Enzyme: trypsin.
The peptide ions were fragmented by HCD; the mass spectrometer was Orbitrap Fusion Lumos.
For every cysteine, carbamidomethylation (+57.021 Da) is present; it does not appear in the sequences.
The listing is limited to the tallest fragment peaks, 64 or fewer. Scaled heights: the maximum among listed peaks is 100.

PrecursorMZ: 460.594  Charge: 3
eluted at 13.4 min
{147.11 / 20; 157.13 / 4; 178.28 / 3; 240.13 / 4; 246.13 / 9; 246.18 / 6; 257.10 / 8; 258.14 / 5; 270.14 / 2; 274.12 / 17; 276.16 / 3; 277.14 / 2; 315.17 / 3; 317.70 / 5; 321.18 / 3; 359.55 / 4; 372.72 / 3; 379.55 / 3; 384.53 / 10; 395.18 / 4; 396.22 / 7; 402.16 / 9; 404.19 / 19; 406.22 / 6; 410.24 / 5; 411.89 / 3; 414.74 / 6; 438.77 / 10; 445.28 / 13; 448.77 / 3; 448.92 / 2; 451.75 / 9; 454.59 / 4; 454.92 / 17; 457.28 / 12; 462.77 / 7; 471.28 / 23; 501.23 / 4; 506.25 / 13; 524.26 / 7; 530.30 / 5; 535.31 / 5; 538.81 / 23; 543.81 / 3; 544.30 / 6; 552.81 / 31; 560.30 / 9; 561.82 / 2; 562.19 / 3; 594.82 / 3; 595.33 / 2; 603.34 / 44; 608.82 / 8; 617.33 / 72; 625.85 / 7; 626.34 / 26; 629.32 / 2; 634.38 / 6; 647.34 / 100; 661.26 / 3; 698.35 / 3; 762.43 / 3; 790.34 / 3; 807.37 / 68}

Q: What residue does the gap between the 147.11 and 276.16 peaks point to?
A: Here the gap is 129.05, a match for glutamate (E) with its residue mass of 129.04.

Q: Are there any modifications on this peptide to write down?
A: Nope.

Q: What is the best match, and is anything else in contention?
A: HRLARHGLYEK (prob. 0.99)

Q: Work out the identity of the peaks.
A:
- y1, 147.11
- y2-H2O, 258.14
- y2, 276.16
- b2-NH3, 277.14
- b5^2, 317.70
- b7-NH3^2, 406.22
- b7^2, 414.74
- p-H2O^3, 454.59
- p-NH3^3, 454.92
- b8-NH3^2, 462.77
- b8^2, 471.28
- y9^2, 543.81
- b9-NH3^2, 544.30
- b9^2, 552.81
- b10-NH3^2, 608.82
- b10^2, 617.33

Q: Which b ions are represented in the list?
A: b5, b7, b8, b9 and b10.